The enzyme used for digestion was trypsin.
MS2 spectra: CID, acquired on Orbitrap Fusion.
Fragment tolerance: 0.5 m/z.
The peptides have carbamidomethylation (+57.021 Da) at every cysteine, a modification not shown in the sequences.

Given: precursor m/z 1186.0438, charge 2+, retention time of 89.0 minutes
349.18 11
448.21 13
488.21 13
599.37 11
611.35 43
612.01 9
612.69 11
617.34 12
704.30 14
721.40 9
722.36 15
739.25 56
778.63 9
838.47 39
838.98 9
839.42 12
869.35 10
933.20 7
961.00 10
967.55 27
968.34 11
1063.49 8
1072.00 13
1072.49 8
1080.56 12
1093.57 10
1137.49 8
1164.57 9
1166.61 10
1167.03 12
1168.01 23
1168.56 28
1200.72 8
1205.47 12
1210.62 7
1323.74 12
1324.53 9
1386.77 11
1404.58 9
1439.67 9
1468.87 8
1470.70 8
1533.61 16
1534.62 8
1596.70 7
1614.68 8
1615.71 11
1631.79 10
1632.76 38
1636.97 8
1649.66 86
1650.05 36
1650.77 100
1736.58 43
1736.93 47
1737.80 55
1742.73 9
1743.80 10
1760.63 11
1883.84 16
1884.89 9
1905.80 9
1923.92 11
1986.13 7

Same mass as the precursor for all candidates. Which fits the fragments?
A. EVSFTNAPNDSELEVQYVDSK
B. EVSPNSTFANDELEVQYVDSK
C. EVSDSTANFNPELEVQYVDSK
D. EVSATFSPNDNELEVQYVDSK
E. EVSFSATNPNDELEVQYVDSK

(D)

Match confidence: confident
Assignments: 349.18 -> y_3, 448.21 -> y_4, 488.21 -> b_5, 611.35 -> y_5, 617.34 -> b_6-18, 704.30 -> b_7-18, 721.40 -> y_6-18, 722.36 -> b_7, 739.25 -> y_6, 838.47 -> y_7, 933.20 -> b_9, 967.55 -> y_8, 1072.00 -> y_19^2+, 1080.56 -> y_9, 1323.74 -> y_11, 1386.77 -> b_13-18, 1404.58 -> b_13, 1533.61 -> b_14, 1614.68 -> b_15-18, 1615.71 -> b_15-17, 1631.79 -> y_14-18, 1632.76 -> b_15, 1649.66 -> y_14, 1736.93 -> y_15, 1737.80 -> y_15 isotope, 1742.73 -> b_16-18, 1760.63 -> b_16, 1883.84 -> y_16, 1884.89 -> y_16 isotope, 1905.80 -> b_17-18, 1923.92 -> b_17